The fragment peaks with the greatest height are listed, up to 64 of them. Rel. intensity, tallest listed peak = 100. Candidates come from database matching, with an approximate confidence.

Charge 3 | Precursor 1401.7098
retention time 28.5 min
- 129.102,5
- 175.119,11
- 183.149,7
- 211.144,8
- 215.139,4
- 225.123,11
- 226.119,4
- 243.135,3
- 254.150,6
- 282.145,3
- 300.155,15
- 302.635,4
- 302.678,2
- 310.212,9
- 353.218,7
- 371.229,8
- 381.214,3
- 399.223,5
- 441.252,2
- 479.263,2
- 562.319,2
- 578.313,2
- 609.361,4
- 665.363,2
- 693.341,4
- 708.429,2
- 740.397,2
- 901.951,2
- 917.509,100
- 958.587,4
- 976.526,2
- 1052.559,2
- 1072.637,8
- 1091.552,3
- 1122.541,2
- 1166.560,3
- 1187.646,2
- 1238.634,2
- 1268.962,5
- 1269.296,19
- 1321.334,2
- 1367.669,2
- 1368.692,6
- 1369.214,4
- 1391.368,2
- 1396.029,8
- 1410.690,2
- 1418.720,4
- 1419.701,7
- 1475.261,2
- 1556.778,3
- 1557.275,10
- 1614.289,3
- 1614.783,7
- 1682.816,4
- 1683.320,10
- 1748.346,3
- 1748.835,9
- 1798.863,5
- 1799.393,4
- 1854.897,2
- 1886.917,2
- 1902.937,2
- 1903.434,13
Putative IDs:
1. ELGVPIVM[Oxidation]HD[Dehydrated]YLTGGFTANTTLAHYC[Carbamidomethyl]RDNGLLLHIHR [0.25]
2. ELGVPIVM[Oxidation]HDYLT[Dehydrated]GGFTANTTLAHYC[Carbamidomethyl]RDNGLLLHIHR [0.05]
3. another sequence or form [0.70]
What each peak is, taking the likeliest candidate: 175.12 is y1, 562.32 is y4, 958.59 is y8, 1072.64 is y9, 1187.65 is y10, 1238.63 is y21^2, 1419.70 is y25^2, 1748.35 is y30^2, 1902.94 is y33^2, 243.14 is b2, 300.16 is b3, 399.22 is b4, 609.36 is b6, 708.43 is b7, 1410.69 is y25-18^2, 225.12 is b2-18, 282.15 is b3-18, 381.21 is b4-18, 215.14 is a2, 371.23 is a4, 1396.03 is prec-17^3, 254.15 is int(GVP), 310.21 is int(VPI), 1748.84 is y30^2 M+1

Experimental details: The sample originates from Brachypodium distachyon. Conditions of this sample: material: leaf; health: healthy; extract: co-immunoprecipitation eluate, in-gel trypsin digest. Digestion: trypsin. The mass spectrometer used was Q Exactive HF, with HCD as the fragmentation method.